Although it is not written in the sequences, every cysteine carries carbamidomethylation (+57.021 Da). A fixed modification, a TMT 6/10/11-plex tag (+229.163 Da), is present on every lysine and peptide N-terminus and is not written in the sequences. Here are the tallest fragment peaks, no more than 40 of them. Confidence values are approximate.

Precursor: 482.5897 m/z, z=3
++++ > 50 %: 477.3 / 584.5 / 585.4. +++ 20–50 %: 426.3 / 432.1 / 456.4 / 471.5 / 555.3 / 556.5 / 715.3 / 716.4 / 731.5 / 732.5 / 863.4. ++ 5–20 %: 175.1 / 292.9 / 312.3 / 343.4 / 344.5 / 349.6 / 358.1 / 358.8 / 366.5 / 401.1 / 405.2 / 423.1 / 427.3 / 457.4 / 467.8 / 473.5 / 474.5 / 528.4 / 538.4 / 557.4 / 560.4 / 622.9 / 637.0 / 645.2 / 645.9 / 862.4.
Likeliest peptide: LLQFCENHR
Chance of being right: 99%
Chemical formula: C60[13C]4H101N18[15N]O17S
Calculated monoisotopic mass: 1444.7448 Da
Precursor error: +1.7 ppm
Bond coverage: 8 of 8
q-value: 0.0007
Protein: Chromatin assembly factor 1 subunit A (CHAF1A, Q13111)
Neutral mass: 1444.747 Da
Order not shown by the fragments: none
Explained peaks:
584.5: b3
556.5: a3
555.3: y4
432.1: y6^2
715.3: y5
456.4: b2
426.3: y3
731.5: b4
343.4: b1
862.4: y6
358.1: y5^2
366.5: b4^2
312.3: y2
427.3: y3 13C
292.9: b3^2
175.1: y1
538.4: y4-NH3

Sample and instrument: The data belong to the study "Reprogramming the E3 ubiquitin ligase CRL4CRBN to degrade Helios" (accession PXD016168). Sample: Homo sapiens. Sample details: run type: fraction series; strain: Jurkat; material: cells; health: T-cell acute lymphoblastic leukemia cell line; time: 4 hours; tmt channels: vehicle (DMSO) x3, ALV1 1 µM, ALV2 1 µM; fraction: 16. Proteins were proteolysed with trypsin. Precursors were fragmented using CID; instrument: Orbitrap Fusion Lumos. Fragment m/z values are accurate only to about 0.5.